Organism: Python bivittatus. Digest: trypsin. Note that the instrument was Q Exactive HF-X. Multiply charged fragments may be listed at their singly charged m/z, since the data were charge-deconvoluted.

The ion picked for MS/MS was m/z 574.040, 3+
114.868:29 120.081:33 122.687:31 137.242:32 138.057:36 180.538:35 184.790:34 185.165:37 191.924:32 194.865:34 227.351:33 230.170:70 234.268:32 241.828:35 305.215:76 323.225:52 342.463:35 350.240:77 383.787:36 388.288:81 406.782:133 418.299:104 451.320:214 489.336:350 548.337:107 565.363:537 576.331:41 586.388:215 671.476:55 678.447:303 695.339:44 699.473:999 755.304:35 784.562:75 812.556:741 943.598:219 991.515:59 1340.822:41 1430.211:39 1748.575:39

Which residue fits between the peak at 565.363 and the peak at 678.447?
Spacing 113.084 -> leucine or isoleucine (L/I), residue mass 113.084.

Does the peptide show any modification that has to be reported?
Yes, the following: a TMTpro tag on the N-terminus and a TMTpro tag on K10.

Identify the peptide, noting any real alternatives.
[+304.2071]-LAPLLMVLNK[+304.2071]
Estimated confidence: high
Other contenders: n/a

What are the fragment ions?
[(699.473, "b4+"), (812.556, "b5+"), (565.363, "y2+"), (489.336, "b2+"), (678.447, "y3+"), (943.598, "b6+"), (586.388, "b3+"), (451.320, "y1+"), (548.337, "y2-NH3+"), (418.299, "b1+"), (305.215, "intact tag"), (784.562, "a5+"), (671.476, "a4+")]

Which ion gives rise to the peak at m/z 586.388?
m/z 586.388 is assigned as b3+, that is, the first 3 residues (LAP), charge 1+.

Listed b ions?
b1, b2, b3, b4, b5 and b6.

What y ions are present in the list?
y1, y2 and y3.